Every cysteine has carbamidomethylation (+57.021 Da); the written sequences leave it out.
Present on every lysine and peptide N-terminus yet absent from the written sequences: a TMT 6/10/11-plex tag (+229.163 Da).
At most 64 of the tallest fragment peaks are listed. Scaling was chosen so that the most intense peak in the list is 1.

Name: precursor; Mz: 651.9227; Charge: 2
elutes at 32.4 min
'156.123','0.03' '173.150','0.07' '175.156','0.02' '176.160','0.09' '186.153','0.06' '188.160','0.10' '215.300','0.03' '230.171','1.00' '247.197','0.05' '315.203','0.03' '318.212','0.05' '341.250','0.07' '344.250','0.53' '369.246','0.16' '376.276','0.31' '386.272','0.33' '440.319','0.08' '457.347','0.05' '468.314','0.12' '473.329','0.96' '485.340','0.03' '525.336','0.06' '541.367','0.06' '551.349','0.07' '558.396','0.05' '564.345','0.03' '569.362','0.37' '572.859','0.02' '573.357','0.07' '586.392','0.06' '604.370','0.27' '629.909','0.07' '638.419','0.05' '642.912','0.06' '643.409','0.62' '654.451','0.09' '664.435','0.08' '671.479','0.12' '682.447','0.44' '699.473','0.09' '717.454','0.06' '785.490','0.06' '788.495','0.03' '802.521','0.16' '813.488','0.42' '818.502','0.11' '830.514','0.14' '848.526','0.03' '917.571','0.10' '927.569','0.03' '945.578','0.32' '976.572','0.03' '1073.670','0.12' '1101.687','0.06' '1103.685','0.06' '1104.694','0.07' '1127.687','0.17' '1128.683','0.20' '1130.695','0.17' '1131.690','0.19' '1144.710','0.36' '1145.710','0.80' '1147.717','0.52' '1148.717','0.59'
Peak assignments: 376.276: y1 | 473.329: y2 | 604.370: y3 | 717.454: y4 | 818.502: y5 | 917.571: y6 | 386.272: b1 | 485.340: b2 | 586.392: b3 | 699.473: b4 | 830.514: b5 | 927.569: b6 | 468.314: b2-NH3 | 569.362: b3-NH3 | 682.447: b4-NH3 | 813.488: b5-NH3 | 457.347: a2 | 558.396: a3 | 671.479: a4 | 802.521: a5 | 642.912: parent-H2O++ | 643.409: parent-NH3++ | 230.171: whole tag
Proposed sequence: RVTIMPK (firm, 99%)
Modifications: only the fixed ones; Mass error: +3.8 ppm; Observed mass: 1301.831 Da

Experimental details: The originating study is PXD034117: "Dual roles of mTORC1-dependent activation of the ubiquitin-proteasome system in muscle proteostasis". Organism(s): Mus musculus. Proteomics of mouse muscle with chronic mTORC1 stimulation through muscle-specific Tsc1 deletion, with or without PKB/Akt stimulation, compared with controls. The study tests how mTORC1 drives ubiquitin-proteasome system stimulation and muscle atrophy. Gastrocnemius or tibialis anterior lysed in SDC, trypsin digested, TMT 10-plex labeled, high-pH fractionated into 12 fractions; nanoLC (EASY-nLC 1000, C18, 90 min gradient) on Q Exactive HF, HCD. Sample details: material: skeletal muscle. Proteins were cut into peptides with trypsin. Acquired on Q Exactive HF.